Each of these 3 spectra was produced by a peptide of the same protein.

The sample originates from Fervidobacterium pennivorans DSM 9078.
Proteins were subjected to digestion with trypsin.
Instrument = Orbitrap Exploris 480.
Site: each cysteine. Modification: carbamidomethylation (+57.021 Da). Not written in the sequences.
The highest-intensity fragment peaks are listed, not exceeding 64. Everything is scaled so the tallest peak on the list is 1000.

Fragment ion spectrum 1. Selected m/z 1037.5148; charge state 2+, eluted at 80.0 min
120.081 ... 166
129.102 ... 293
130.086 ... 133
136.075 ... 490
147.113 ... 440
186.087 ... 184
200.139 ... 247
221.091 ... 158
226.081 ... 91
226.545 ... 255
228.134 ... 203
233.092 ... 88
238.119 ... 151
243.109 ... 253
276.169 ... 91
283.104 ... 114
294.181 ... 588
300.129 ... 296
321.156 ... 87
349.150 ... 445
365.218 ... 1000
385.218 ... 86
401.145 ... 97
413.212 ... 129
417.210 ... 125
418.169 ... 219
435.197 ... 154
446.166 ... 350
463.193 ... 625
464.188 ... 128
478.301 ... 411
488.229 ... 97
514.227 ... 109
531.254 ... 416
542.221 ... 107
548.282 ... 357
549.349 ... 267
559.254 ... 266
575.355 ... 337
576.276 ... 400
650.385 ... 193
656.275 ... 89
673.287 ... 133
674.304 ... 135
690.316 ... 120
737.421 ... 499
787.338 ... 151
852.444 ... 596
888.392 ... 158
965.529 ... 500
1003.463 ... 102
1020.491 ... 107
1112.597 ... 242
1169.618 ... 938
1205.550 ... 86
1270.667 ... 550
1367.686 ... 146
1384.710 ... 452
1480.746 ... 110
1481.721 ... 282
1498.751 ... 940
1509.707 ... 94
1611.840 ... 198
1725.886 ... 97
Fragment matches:
120.081	imm(F)
129.102	y1-18
130.086	y1-17
136.075	imm(Y)
147.113	y1
186.087	int. GQ
200.139	int. NI-28
221.091	b2
228.134	int. NI
243.109	int. QN
276.169	y2-18
294.181	y2
300.129	int. GQN
321.156	a3
349.150	b3
365.218	y3
413.212	int. GQNI
435.197	a4
446.166	b4-17
463.193	b4
478.301	y4
548.282	a5
559.254	b5-17
576.276	b5
650.385	y6
673.287	b6-17
690.316	b6
737.421	y7
787.338	b7-17
852.444	y8
965.529	y9
1112.597	y10
1169.618	y11
1205.550	b11-17
1270.667	y12
1367.686	y13-17
1384.710	y13
1480.746	y14-18
1481.721	y14-17
1498.751	y14
1611.840	y15
1725.886	y16
Top candidate: YGQNINNTGFIDSTAIAFK (99%)

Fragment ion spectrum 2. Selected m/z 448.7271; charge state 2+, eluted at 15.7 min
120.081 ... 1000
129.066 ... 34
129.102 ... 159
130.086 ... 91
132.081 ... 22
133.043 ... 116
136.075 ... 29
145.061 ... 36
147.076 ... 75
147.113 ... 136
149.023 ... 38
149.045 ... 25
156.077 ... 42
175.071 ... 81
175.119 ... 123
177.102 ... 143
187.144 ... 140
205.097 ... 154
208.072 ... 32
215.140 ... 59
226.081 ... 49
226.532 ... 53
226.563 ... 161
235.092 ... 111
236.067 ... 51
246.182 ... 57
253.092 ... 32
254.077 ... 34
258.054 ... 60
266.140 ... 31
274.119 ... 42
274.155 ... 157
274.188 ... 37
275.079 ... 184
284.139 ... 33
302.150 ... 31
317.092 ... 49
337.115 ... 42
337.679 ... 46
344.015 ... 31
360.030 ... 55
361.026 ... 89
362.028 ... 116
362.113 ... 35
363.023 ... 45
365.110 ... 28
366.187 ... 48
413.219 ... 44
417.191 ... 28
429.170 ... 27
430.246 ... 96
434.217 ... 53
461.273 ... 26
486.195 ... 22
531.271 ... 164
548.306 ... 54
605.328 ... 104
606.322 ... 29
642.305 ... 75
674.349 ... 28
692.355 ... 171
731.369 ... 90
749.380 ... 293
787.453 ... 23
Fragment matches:
120.081	imm(F)
129.102	y1-18
130.086	y1-17
145.061	int. GS
147.113	y1
177.102	a2
205.097	b2
246.182	y2
266.140	y6-17(2+)
274.119	b3-18
337.679	y8-18(2+)
366.187	y9-18(2+)
461.273	y5
548.306	y6
605.328	y7
674.349	y8-18
692.355	y8
731.369	y9-18
749.380	y9
Top candidate: FGSGSGGTVK (99%)

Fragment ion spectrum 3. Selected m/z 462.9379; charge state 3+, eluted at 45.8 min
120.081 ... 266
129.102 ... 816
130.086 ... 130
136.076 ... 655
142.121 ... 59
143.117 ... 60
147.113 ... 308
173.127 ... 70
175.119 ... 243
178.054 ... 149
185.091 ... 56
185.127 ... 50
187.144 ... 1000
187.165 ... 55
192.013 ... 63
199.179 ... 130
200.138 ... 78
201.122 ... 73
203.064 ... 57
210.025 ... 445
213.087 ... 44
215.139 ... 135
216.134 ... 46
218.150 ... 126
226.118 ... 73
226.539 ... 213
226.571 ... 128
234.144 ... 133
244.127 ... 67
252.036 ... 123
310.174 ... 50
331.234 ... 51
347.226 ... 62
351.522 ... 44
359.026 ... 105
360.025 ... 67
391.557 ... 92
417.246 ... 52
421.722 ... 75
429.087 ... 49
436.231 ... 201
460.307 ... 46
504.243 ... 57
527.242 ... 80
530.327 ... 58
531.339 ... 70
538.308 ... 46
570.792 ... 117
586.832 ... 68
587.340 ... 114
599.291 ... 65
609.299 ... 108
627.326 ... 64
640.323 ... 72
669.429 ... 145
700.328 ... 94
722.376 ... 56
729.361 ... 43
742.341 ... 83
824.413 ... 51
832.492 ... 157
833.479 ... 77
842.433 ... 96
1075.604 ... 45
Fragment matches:
129.102	y1-18
130.086	y1-17
136.076	imm(Y)
147.113	y1
187.144	a2
200.138	y2-18
201.122	y2-17
215.139	b2
218.150	y2
226.118	int. GPA
331.234	y3
504.243	int. PDKY
538.308	y10(2+)
586.832	y11(2+)
669.429	y7
832.492	y8
1075.604	y10
Top candidate: TIPDKYGPAIIAK (99%)

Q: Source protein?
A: Uncharacterized protein (Ferpe_0022, H9U9J2).

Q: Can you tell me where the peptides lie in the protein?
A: TIPDKYGPAIIAK (40-52), FGSGSGGTVK (120-129), YGQNINNTGFIDSTAIAFK (405-423).

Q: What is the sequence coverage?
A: 42 out of 892 residues (5%).